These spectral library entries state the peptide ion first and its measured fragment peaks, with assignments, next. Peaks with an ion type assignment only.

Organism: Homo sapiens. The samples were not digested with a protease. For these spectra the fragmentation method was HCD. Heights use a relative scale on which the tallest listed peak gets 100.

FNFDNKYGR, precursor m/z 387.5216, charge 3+
120.081(100) "immonium F"
395.204(26) "y3"
232.141(13) "y2"
752.369(13) "y6"
175.119(12) "y1"
234.124(9) "a2"
136.076(9) "immonium Y"
637.344(8) "y5"
245.092(6) "b2-NH3"
523.300(6) "y4"
450.226(5) "y7++"
498.731(5) "y8-NH3++"
319.177(5) "y5++"
735.348(4) "y6-NH3"
262.120(3) "b2"
Confidence: very high

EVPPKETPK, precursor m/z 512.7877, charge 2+
398.732(100) "y7++"
796.456(53) "y7"
201.124(38) "a2"
699.403(27) "y6"
129.102(14) "y1-H2O"
389.726(14) "y7-H2O++"
503.781(9) "precursor-H2O++"
229.118(7) "b2"
553.301(7) "PPKET internal"
147.113(6) "y1"
350.207(5) "y6++"
211.108(5) "b2-H2O"
456.246(4) "y4-H2O"
130.086(4) "y1-NH3"
244.166(4) "y2"
778.450(3) "y7-H2O"
763.398(3) "b7-H2O"
226.155(2) "y2-H2O"
681.398(2) "y6-H2O"
345.215(2) "y3"
Confidence: very high